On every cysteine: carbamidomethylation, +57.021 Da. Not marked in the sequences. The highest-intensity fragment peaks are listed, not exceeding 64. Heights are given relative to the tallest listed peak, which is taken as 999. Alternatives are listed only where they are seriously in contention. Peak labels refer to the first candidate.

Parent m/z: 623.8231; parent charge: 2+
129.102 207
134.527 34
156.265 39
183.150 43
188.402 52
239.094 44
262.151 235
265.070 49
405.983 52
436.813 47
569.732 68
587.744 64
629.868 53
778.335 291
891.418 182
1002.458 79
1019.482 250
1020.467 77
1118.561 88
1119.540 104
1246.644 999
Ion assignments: {"262.151": "y2+", "778.335": "y7+", "891.418": "y8+", "1019.482": "y9+", "1118.561": "y10+", "1002.458": "y9-NH3+", "1246.644": "prec+"}
Top hit: KVQLGDQTDSR - firm
Molecular formula: C50H87N17O20
Intensity explained: 69%
Cleavages seen: 5 of 10
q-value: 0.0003
Observed mass: 1245.632 Da
Order taken from the database: G5-D9, S10-R11

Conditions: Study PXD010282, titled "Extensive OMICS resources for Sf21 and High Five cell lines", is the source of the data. Species listed for the study: Spodoptera frugiperda and Trichoplusia ni. Conditions of this sample: strain: High Five; material: cells; extract: tryptic peptides, high pH reversed-phase prefractionated; method: MaxQuant Andromeda peak list, HCD FTMS. The peptides come from proteins digested with trypsin. Charge deconvolution was applied to those fragments whose charge was readable.